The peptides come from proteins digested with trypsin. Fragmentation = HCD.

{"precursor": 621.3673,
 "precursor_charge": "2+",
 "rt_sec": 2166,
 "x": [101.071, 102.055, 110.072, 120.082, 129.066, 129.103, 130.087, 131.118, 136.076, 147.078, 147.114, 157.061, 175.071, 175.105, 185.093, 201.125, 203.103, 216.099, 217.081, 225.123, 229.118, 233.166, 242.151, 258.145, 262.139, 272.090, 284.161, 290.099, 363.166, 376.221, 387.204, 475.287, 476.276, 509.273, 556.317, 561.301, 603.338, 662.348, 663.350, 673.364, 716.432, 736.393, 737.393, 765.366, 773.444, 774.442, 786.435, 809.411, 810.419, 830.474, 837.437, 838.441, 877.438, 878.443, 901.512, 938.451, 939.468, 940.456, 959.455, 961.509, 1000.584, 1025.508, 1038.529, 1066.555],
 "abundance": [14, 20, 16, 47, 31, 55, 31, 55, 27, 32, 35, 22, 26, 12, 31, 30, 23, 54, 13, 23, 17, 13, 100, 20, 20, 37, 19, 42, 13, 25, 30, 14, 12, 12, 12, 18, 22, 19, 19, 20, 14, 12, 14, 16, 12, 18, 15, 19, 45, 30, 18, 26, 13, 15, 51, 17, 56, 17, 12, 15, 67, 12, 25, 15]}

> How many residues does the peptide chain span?
Peptide length = 12 residues.

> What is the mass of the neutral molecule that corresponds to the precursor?
In daltons, 1240.720, from (m/z − 1.00728) × 2.

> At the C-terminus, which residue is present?
It is lysine (K).

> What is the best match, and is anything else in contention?
LQVANLQVASAK 99%

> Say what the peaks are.
242.151,b2
1000.584,y10
129.103,y1-H2O
901.512,y9
147.114,y1
130.087,y1-NH3
830.474,y8
201.125,y2-NH3
376.221,y4
225.123,b2-NH3
603.338,y6
258.145,int. VAS
716.432,y7
475.287,y5
101.071,Q immonium
556.317,y11-NH3++
509.273,b5-NH3

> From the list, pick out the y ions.
y1, y4, y5, y6, y7, y8, y9 and y10.

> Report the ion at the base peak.
That's b2 at m/z 242.151, in other words the first 2 residues (LQ), charge 1+.